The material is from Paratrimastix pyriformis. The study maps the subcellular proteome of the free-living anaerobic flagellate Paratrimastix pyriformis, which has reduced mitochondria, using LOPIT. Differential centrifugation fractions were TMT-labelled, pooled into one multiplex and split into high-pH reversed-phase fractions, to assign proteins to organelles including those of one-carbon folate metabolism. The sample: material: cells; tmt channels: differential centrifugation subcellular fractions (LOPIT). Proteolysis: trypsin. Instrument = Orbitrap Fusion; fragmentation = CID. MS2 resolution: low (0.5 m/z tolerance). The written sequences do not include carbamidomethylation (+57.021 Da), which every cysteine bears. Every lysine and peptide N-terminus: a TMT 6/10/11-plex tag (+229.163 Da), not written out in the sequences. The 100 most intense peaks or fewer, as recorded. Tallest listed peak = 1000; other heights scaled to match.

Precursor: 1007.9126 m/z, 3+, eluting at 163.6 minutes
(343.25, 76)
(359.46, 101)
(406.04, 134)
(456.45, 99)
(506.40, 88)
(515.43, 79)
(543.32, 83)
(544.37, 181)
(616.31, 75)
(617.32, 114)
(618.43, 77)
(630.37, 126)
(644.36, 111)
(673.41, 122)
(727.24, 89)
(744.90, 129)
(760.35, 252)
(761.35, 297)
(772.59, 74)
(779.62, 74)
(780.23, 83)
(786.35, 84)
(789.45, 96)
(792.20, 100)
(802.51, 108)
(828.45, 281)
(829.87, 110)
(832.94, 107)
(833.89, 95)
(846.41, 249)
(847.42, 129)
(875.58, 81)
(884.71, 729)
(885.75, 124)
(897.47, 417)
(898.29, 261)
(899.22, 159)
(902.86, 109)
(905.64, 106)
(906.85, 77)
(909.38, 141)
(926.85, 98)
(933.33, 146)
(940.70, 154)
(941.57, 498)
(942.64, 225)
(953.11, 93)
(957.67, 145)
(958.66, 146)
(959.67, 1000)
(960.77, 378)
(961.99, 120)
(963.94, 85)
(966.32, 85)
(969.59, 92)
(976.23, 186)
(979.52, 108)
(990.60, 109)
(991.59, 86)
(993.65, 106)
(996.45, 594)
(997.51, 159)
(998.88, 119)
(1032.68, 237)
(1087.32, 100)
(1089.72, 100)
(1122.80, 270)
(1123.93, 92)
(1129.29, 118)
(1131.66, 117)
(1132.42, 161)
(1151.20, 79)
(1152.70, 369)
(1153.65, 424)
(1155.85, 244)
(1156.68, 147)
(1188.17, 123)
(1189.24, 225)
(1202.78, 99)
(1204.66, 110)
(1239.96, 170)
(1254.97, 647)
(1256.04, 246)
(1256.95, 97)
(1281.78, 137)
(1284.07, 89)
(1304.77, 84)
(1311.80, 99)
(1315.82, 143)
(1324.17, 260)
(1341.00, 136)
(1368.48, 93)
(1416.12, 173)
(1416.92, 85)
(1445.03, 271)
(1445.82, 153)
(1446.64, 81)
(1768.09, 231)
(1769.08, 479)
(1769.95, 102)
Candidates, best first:
* LLSTTTIPVVPLIYEGVVHSEQQLR (99%)
Elemental formula: C135[13C]4H230N33[15N]O40
Calculated mass: 3020.7113 Da
Precursor mass error: +1.5 ppm
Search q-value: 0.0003
Protein match: DNA ligase III (PAPYR_1228, A0ABQ8USF0)
Protein positions: 144-168
Matched peaks: y4 at 544.37, y5 +E at 673.41, y6 +S at 760.35, y7 +H at 897.47, y8 +V at 996.45, y10 +GV at 1152.70, y11 +E at 1281.78, y13++ +IY at 779.62, y15 +PL at 1768.09, y15++ at 884.71, y23++ at 1284.07, b1 +L at 343.25, b2 +L at 456.45, b3 +S at 543.32, b4 +T at 644.36, b6 +TT at 846.41, b7 +I at 959.67, b9 +PV at 1155.85, b10 +V at 1254.97, b19++ at 1131.66, b21++ +SE at 1239.96, b7-H2O at 941.57, b15-H2O++ at 926.85, a3 at 515.43, b6 13C at 847.42, y7 13C at 898.29, b7-H2O 13C at 942.64, b7 13C at 960.77, y8 13C at 997.51, b9 13C at 1156.68, b10 13C at 1256.04